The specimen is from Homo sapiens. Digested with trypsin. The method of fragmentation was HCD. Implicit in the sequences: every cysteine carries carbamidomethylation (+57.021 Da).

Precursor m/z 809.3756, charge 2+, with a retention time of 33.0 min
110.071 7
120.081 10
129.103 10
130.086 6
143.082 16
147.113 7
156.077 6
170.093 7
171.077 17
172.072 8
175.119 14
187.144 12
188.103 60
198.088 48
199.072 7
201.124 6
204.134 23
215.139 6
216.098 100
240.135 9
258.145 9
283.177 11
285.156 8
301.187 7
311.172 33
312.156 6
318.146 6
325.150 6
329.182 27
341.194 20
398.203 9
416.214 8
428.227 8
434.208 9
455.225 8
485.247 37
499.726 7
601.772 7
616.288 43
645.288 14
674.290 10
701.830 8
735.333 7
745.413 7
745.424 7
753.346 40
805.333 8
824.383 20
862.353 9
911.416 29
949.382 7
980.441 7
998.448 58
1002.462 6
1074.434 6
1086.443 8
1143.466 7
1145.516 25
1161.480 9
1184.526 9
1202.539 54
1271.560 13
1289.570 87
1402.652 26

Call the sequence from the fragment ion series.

For the precursor at m/z 809.3756 in charge state 2+, the neutral mass is 1616.737 Da.

Reading from the C-terminal end, the y series starts at water plus a proton (19.018):
y1 147.113: +128.095 = K
y2 204.134: +57.021 = G
y3 341.194: +137.060 = H
y4 428.227: +87.033 = S
y5 485.247: +57.020 = G
y6 616.288: +131.041 = M
y7 753.346: +137.058 = H
y8 824.383: +71.037 = A
y9 911.416: +87.033 = S
y10 998.448: +87.032 = S
y11 1145.516: +147.068 = F
y12 1202.539: +57.023 = G
y13 1289.570: +87.031 = S
y14 1402.652: +113.082 = L/I
Between the last y ion and the whole peptide (MH+): 215.09 = a gap consistent with N + T, or Q + S

b-ion series, N-terminus onward, starting at 1.007 (a proton):
b2 216.098: +215.091 = a gap consistent with N + T, or Q + S
b3 329.182: +113.084 = L/I
b4 416.214: +87.032 = S
b? 1002.462: +586.248 = an unread stretch

That gives {215.091}LSGFSSAHMGSHGK; these steps do not settle the rest. L = Leu or Ile.

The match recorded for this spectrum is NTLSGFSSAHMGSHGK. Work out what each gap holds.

Gap 215.091 -> NT (215.091)
The whole peptide comes to 1616.737 Da, against 1616.737 measured.

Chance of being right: 99%
Ion assignments: {"y1": 147.113, "y2": 204.134, "y3": 341.194, "y4": 428.227, "y5": 485.247, "y6": 616.288, "y7": 753.346, "y8": 824.383, "y9": 911.416, "y10": 998.448, "y10²⁺": 499.726, "y11": 1145.516, "y12": 1202.539, "y12²⁺": 601.772, "y13": 1289.570, "y13²⁺": 645.288, "y14": 1402.652, "y14²⁺": 701.830, "b2": 216.098, "b3": 329.182, "b4": 416.214, "b10": 1002.462, "y1-H2O": 129.103, "y1-NH3": 130.086, "y7-H2O": 735.333, "y10-H2O": 980.441, "y12-H2O": 1184.526, "y13-H2O": 1271.560, "b2-H2O": 198.088, "b2-NH3": 199.072, "b3-H2O": 311.172, "b3-NH3": 312.156, "b4-H2O": 398.203, "b5-H2O": 455.225, "a2": 188.103, "a3": 301.187, "int. TL-CO": 187.144, "int. LS": 201.124, "int. TL": 215.139, "int. LSG-H2O": 240.135, "int. LSG": 258.145, "imm(H)": 110.071, "imm(F)": 120.081}